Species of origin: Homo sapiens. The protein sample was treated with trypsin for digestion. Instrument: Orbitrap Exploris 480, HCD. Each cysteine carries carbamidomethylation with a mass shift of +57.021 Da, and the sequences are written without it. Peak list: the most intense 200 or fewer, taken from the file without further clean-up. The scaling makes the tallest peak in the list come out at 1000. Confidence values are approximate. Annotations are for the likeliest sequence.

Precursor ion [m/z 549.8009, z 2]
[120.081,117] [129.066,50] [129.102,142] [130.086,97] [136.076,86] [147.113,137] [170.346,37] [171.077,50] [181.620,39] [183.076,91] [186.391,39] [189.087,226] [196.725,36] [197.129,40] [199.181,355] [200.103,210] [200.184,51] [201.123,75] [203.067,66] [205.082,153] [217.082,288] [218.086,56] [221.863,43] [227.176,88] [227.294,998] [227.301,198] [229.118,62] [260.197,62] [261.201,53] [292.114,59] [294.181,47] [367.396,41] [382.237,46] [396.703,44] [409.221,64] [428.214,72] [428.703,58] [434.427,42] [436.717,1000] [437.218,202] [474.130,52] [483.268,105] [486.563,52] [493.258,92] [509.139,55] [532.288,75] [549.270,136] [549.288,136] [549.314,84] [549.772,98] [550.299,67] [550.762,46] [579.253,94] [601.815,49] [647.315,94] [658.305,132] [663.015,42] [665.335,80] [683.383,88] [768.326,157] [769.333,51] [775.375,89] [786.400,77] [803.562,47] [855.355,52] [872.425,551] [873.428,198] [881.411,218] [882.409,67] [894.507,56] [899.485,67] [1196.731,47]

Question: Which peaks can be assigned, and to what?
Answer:
* 147.113 = y(1) +K
* 294.181 = y(2) +F
* 532.288 = y(4) +HT
* 647.315 = y(5) +D
* 775.375 = y(6) +Q
* 872.425 = y(7) +P
* 436.717 = y(7)++
* 493.258 = y(8)++ +L
* 227.176 = b(2) +IL
* 129.102 = y(1)-H2O
* 130.086 = y(1)-NH3
* 199.181 = a(2)
* 579.253 = PQDHT internal
* 120.081 = imm F
* 200.184 = a(2) M+1
* 437.218 = y(7)++ M+1
* 873.428 = y(7) M+1

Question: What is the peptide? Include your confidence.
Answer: ILPQDHTFK
Confidence in the match: 99%
Other possibilities: none in contention